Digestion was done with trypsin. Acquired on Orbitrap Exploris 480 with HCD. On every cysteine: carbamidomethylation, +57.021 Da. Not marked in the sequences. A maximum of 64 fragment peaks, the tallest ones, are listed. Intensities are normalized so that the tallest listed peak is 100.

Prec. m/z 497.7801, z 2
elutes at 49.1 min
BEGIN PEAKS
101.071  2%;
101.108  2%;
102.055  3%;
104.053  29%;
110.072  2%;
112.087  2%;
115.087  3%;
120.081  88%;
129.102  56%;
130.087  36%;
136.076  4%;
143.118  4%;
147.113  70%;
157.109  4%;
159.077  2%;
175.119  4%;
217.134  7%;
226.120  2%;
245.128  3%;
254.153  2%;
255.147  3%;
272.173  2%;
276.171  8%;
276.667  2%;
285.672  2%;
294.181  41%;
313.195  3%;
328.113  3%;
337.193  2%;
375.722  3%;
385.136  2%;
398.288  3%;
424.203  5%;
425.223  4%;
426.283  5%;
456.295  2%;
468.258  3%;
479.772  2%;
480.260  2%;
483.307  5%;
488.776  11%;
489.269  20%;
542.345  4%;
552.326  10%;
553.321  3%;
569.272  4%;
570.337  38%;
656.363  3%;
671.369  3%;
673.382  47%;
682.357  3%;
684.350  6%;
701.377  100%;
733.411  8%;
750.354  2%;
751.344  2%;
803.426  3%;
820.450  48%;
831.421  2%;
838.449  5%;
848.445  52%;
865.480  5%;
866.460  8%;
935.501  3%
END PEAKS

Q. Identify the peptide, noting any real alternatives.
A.
1. RGVIGSMFK - high, 99%

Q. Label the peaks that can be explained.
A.
m/z 701.38: b7
m/z 120.08: immonium F
m/z 147.11: y1
m/z 129.10: y1-H2O
m/z 848.45: b8
m/z 820.45: a8
m/z 673.38: a7
m/z 294.18: y2
m/z 570.34: b6
m/z 130.09: y1-NH3
m/z 104.05: immonium M
m/z 489.27: p-NH3++
m/z 488.78: p-H2O++
m/z 552.33: b6-H2O
m/z 276.17: y2-H2O
m/z 684.35: b7-NH3
m/z 483.31: b5
m/z 838.45: y8
m/z 426.28: b4
m/z 425.22: y3
m/z 569.27: y5
m/z 542.35: a6
m/z 682.36: y6
m/z 313.20: b3
m/z 398.29: a4
m/z 285.67: b6++
m/z 101.11: immonium K
m/z 112.09: immonium R-NH3
m/z 276.67: b6-H2O++
m/z 831.42: b8-NH3

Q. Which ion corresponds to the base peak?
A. The ion at m/z 701.377 is b7, corresponding to the first 7 residues (RGVIGSM), charge 1+.